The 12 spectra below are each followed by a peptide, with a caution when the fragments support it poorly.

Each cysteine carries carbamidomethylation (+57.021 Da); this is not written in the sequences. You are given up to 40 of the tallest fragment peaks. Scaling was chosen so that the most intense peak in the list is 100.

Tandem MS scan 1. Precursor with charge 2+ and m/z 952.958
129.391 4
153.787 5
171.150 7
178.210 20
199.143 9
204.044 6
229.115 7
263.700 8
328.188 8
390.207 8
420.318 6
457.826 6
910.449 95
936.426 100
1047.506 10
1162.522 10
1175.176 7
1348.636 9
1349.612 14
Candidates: unassigned

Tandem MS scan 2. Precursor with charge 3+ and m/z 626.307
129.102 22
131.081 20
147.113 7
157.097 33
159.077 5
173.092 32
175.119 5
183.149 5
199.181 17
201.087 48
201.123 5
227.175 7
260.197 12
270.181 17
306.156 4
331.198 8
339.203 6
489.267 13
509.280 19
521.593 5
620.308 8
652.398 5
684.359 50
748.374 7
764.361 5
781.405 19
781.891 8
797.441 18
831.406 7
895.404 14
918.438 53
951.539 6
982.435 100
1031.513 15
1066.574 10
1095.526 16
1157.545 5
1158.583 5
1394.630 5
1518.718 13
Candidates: none found

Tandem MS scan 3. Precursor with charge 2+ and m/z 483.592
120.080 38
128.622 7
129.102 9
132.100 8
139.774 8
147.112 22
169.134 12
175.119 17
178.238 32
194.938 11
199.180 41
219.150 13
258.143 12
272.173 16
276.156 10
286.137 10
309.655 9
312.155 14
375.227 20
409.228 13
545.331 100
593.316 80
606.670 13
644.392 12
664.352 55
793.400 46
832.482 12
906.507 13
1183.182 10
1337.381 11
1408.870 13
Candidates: unassigned

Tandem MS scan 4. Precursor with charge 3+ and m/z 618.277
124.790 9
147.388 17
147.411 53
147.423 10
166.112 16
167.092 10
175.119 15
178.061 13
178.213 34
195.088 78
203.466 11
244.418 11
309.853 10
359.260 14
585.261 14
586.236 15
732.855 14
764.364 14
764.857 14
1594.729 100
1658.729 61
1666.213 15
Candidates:
1) GHMNYLQQSM[+15.9949]SNDRR 70%
2) GHM[+15.9949]NYLQQSMSNDRR 5%
Too few site-determining ions to place the modification firmly.
Peak labels for the first candidate: 175.119 (y1), 166.112 (y2^2+), 764.364 (y12^2+), 1658.729 (y13), 195.088 (b2), 1594.729 (y13-64), 167.092 (a2)

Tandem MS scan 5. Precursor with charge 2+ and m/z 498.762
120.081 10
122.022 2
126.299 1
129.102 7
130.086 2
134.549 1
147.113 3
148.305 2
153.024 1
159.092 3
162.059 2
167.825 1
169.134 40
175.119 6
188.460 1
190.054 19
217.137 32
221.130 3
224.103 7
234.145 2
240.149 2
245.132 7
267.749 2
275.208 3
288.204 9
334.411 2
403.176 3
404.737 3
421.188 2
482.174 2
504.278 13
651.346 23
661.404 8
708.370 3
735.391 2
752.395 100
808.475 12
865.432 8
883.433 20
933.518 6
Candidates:
1) LMTFSELR 95%
Peak labels: 175.119 (y1), 288.204 (y2), 504.278 (y4), 651.346 (y5), 752.395 (y6), 883.433 (y7), 245.132 (b2), 865.432 (y7-18), 217.137 (a2), 120.081 (imm. F)

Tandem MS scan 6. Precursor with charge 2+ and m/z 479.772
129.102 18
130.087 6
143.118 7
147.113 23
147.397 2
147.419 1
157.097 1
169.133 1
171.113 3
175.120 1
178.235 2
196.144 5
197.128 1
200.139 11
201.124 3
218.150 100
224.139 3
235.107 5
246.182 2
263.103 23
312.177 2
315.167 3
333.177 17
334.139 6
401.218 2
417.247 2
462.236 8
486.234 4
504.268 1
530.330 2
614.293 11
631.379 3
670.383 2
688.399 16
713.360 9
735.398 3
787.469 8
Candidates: unassigned

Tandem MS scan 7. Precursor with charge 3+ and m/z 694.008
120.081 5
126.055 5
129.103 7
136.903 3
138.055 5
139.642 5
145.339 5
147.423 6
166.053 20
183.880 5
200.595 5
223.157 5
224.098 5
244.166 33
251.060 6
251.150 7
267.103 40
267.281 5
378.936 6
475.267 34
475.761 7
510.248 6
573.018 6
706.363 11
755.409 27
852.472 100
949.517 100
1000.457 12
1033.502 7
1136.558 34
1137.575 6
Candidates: not identified

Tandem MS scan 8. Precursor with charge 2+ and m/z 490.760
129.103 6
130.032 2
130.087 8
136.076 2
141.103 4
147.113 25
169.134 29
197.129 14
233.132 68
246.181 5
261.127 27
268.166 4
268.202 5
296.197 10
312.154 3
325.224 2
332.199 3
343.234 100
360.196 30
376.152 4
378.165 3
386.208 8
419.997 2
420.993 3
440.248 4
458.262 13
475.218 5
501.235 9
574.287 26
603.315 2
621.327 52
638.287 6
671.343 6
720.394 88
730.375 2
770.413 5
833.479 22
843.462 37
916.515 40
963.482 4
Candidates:
1) M[+15.9949]LVYDPVK 99%
Peak labels: 147.113 (y1), 246.181 (y2), 343.234 (y3), 458.262 (y4), 621.327 (y5), 720.394 (y6), 833.479 (y7), 261.127 (b2), 360.196 (b3), 638.287 (b5), 129.103 (y1-18), 130.087 (y1-17), 325.224 (y3-18), 440.248 (y4-18), 603.315 (y5-18), 197.129 (b2-64), 296.197 (b3-64), 574.287 (b5-64), 671.343 (b6-64), 770.413 (b7-64), 233.132 (a2), 332.199 (a3), 312.154 (int. DPV), 376.152 (int. YDP), 378.165 (int. VYD), 475.218 (int. VYDP), 136.076 (imm. Y)

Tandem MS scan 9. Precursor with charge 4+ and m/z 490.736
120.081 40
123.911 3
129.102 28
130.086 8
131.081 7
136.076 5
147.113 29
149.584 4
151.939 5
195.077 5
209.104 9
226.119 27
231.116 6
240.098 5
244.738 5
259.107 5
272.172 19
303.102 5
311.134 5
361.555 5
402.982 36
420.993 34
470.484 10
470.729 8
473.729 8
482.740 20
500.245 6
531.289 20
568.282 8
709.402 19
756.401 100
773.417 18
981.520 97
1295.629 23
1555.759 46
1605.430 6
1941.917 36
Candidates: unidentified

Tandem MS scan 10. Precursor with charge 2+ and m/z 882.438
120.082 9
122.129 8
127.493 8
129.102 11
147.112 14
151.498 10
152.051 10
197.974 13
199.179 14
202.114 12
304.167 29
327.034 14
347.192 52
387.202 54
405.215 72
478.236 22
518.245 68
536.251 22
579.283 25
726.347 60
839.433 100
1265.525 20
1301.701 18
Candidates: no confident match

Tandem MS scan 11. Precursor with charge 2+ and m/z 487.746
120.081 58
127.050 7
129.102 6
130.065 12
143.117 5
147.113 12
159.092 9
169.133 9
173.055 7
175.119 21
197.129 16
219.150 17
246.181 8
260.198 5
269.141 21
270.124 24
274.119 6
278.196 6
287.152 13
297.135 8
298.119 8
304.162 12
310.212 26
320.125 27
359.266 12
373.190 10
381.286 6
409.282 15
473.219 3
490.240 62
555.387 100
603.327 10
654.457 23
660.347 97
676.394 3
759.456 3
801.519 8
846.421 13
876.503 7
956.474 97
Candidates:
1) QWGLWER 99%
Peak labels: 175.119 (y1), 304.162 (y2), 490.240 (y3), 603.327 (y4), 660.347 (y5), 846.421 (y6), 473.219 (y3-17), 297.135 (b2-18), 298.119 (b2-17), 287.152 (a2), 159.092 (imm. W)

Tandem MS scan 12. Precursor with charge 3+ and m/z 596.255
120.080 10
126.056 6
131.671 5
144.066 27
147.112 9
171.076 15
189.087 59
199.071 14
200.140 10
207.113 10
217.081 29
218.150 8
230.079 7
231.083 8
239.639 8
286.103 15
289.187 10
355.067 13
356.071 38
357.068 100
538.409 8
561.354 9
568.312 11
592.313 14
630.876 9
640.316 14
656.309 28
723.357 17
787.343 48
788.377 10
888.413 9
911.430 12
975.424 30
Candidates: no reliable match

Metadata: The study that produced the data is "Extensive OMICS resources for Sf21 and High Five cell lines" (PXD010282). Species listed for the study: Spodoptera frugiperda and Trichoplusia ni. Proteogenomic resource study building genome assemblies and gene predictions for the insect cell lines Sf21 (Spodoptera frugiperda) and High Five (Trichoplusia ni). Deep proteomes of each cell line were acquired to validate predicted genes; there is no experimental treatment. The digestion used trypsin. Peaks come from MaxQuant's processed lists, in which most multiply charged fragments are given as 1+.